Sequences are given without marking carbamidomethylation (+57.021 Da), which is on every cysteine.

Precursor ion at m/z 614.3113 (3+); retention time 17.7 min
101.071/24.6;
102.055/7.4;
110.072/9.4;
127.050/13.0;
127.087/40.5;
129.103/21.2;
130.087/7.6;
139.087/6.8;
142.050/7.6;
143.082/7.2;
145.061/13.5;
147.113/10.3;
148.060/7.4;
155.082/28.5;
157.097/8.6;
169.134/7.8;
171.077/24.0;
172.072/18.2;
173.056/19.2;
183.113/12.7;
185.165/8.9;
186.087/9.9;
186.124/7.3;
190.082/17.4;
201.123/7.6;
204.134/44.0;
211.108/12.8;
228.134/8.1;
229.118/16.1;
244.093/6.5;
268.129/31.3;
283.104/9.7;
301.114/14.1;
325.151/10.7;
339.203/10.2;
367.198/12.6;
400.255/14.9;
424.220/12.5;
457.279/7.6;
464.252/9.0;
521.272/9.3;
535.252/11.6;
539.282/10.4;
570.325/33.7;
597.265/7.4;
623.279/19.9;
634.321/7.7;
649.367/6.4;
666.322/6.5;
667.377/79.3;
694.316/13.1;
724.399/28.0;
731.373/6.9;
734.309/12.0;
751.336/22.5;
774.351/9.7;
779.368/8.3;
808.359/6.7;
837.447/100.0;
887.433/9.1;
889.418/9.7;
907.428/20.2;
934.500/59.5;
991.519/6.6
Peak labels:
m/z 147.113: y1
m/z 204.134: y2
m/z 400.255: y4
m/z 457.279: y5
m/z 570.325: y6
m/z 667.377: y7
m/z 724.399: y8
m/z 837.447: y9
m/z 934.500: y10
m/z 991.519: y11
m/z 157.097: b2
m/z 367.198: b4
m/z 424.220: b5
m/z 521.272: b6
m/z 779.368: b9
m/z 907.428: b11
m/z 130.087: y1-17
m/z 186.124: y2-18
m/z 139.087: b2-18
m/z 889.418: b11-18
m/z 129.103: a2
m/z 339.203: a4
m/z 127.050: int. SG-18
m/z 127.087: int. GP-28
m/z 143.082: int. P[Oxidation]G-28
m/z 145.061: int. SG
m/z 155.082: int. GP
m/z 171.077: int. P[Oxidation]G
m/z 172.072: int. GN
m/z 183.113: int. PP[Oxidation]-28
m/z 186.087: int. NA
m/z 211.108: int. PP[Oxidation]
m/z 268.129: int. GPP[Oxidation]
m/z 325.151: int. GPP[Oxidation]G
m/z 464.252: int. PP[Oxidation]GPV
m/z 535.252: int. PP[Oxidation]GPP[Oxidation]G
Proposed peptide: VGPP[Oxidation]GPSGNAGPP[Oxidation]GPP[Oxidation]GPVGK (prob. 0.65); or anything else (prob. 0.35)
Measured neutral mass: 1839.912 Da

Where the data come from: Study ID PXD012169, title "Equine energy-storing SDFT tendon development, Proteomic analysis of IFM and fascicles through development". Source organism: Equus caballus. Conditions of this sample: material: superficial digital flexor tendon interfascicular matrix; time: foetus (6-9 months gestation). Cleaved with trypsin. Acquisition was done on Q Exactive.